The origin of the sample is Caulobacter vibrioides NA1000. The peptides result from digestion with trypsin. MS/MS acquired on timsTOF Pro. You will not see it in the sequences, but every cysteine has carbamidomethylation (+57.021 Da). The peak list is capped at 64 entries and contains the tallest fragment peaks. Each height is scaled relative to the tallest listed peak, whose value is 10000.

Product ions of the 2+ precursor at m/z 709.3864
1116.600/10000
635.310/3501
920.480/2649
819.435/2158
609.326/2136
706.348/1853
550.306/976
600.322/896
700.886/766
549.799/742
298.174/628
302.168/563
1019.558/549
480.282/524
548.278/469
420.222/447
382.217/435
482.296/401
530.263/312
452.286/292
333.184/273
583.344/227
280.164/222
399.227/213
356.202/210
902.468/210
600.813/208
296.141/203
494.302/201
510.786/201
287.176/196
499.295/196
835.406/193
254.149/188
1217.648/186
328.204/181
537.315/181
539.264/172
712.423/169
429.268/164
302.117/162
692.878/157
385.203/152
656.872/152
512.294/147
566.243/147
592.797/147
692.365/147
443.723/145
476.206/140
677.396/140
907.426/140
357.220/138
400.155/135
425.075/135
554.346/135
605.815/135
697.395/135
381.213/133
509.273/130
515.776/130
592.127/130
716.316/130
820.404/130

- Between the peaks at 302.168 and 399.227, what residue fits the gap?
  The residue mass of proline (P) is 97.053, which matches the gap of 97.059.

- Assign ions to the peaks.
  333.184: y3 +SAR | 420.222: y4 +S | 548.278: y5 +Q | 635.310: y6 +S | 706.348: y7 +A | 819.435: y8 +L | 920.480: y9 +T | 1019.558: y10 +V | 1116.600: y11 +P | 1217.648: y12 +T | 609.326: y12²⁺ | 302.168: b3 +SLT | 399.227: b4 +P | 712.423: b7 +VTL | 530.263: y5-H2O | 902.468: y9-H2O | 549.799: y11-H2O²⁺ | 600.322: y12-H2O²⁺ | 600.813: y12-NH3²⁺ | 656.872: y13-H2O²⁺ | 381.213: b4-H2O | 480.282: b5-H2O | 280.164: TPV-H2O internal | 298.174: TPV internal | 482.296: PVTLA internal

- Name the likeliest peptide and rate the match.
  1) SLTPVTLASQSSAR 99%

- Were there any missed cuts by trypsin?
  None.

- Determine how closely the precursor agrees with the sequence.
  The theoretical m/z is 709.3859, which gives an error of +0.7 ppm.

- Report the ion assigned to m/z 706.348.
  m/z 706.348 is labelled y7, which refers to the last 7 residues (ASQSSAR), charge 1+.

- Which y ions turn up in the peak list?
  y3, y4, y5, y6, y7, y8, y9, y10, y11 and y12.